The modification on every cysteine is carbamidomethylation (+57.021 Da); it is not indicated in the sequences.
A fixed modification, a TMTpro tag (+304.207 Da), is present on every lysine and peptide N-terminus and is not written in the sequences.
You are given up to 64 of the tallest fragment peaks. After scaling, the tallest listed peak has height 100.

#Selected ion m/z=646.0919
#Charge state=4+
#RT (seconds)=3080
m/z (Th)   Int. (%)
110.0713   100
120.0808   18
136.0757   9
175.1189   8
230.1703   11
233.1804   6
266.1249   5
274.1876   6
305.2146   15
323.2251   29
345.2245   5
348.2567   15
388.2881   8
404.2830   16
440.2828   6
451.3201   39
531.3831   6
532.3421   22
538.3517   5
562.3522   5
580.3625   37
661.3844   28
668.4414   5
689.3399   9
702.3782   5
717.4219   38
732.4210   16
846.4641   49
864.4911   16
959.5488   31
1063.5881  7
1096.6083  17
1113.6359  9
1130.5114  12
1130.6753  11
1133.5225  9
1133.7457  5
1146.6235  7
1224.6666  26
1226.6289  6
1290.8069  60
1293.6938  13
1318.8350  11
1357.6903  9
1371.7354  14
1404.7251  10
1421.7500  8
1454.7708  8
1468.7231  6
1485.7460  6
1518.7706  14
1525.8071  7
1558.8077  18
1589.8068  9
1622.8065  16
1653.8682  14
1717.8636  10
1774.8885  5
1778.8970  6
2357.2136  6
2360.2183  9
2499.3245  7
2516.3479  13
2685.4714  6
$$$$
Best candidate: VQEANIHQFM(ox)AQFHEK
Confidence: 0.99
Close rivals: none
Modifications: oxidation on M10 | Chemical formula: C103[13C]14H179N27[15N]4O32S | Error: -0.7 ppm | Share of listed intensity explained: 67% | Taxon: Rattus norvegicus | Observed mass: 2580.338 Da
What each peak is:
- y1, 451.3201
- y2, 580.3625
- y3, 717.4219
- y4, 864.4911
- y6, 1063.5881
- y8, 1357.6903
- y9, 1485.7460
- y10, 1622.8065
- b1, 404.2830
- b2, 532.3421
- b3, 661.3844
- b4, 732.4210
- b5, 846.4641
- b6, 959.5488
- b7, 1096.6083
- b8, 1224.6666
- b9, 1371.7354
- b10, 1518.7706
- b11, 1589.8068
- b12, 1717.8636
- y2-H2O, 562.3522
- y7-CH4SO, 1146.6235
- y8-CH4SO, 1293.6938
- y9-CH4SO, 1421.7500
- y9-NH3, 1468.7231
- y10-CH4SO, 1558.8077
- b10-CH4SO, 1454.7708
- b11-CH4SO, 1525.8071
- b12-CH4SO, 1653.8682
- internal HQ, 266.1249
- immonium H, 110.0713
- immonium F, 120.0808
- tag ion, 305.2146

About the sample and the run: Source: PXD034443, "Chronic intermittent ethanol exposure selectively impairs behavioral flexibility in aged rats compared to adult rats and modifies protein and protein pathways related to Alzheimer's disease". Sample from Rattus norvegicus. The sample: material: hippocampus; time: aged (70 weeks old at start); tmt mix: ethanol gavage and water gavage rats; fraction: 3. Proteolysis: trypsin. What were the spectra measured on? Q Exactive HF.